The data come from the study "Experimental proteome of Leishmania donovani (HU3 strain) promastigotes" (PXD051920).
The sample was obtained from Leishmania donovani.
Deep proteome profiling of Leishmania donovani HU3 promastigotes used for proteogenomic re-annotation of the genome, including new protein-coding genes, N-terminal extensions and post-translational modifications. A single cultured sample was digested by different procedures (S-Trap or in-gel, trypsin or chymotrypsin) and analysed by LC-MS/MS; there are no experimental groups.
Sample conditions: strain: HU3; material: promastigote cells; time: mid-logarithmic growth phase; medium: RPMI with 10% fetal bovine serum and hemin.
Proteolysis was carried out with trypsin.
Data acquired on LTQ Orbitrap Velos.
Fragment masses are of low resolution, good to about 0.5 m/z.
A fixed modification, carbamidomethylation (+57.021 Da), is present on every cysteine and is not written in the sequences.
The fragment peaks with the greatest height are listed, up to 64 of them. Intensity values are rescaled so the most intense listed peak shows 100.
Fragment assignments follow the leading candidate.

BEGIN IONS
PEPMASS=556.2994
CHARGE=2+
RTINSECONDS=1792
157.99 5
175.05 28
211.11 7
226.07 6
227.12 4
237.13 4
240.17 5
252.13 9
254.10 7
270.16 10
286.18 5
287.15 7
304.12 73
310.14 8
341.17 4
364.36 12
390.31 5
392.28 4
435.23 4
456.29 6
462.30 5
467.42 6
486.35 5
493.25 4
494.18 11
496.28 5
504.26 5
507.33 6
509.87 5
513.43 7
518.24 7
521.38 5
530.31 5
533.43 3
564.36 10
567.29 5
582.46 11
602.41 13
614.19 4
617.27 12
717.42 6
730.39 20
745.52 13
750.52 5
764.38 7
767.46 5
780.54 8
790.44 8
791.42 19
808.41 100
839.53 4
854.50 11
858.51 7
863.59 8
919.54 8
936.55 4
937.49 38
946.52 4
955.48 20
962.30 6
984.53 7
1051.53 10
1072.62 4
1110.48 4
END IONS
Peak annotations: 175.05 y1, 304.12 y2, 530.31 y4, 617.27 y5, 730.39 y6, 858.51 y7, 955.48 y8, 254.10 b2, 582.46 b5, 808.41 b7, 937.49 b8, 157.99 y1-17, 286.18 y2-18, 287.15 y2-17, 237.13 b2-17, 564.36 b5-18, 790.44 b7-18, 791.42 b7-17, 919.54 b8-18, 226.07 a2
Candidate: RPQLSPEER (confidence 99%)
Theoretical neutral mass: 1110.5782 Da
Explained intensity: 58%
Backbone bonds with an ion: 7 of 8
Measured neutral mass: 1110.584 Da